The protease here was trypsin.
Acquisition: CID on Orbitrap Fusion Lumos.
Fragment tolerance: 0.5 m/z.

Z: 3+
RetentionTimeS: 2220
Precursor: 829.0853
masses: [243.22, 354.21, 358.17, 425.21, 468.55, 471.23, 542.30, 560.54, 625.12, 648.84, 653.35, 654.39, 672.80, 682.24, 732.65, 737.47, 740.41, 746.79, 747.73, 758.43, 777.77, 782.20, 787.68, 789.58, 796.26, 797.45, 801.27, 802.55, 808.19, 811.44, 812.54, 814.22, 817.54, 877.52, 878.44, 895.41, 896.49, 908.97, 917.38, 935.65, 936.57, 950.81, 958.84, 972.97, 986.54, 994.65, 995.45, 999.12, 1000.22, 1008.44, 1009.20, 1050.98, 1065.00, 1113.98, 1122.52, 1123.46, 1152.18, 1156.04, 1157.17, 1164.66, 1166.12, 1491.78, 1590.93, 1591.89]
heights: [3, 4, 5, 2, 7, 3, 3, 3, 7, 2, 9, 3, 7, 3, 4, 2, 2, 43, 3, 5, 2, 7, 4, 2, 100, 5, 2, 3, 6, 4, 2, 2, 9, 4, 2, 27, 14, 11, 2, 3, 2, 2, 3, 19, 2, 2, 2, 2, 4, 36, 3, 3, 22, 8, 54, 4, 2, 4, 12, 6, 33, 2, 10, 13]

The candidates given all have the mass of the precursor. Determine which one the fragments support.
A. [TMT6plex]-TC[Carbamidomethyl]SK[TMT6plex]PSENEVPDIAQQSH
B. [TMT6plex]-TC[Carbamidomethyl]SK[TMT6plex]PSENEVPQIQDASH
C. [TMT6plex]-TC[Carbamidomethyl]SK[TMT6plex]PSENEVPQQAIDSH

Answer: C

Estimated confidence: 0.99
Fragment annotation:
243.22	y2
358.17	y3
471.23	y4
542.30	y5
895.41	y8
994.65	y9
935.65	b4
468.55	b4++
625.12	b7++
1491.78	b9
746.79	b9++
1590.93	b10
796.26	b10++
908.97	b12++
972.97	b13++
1008.44	b14++
1065.00	b15++
1122.52	b16++
653.35	y6-NH3
877.52	y8-H2O
999.12	b14-H2O++
654.39	y6-NH3 isotope
878.44	y8-H2O isotope
896.49	y8 isotope
936.57	b4 isotope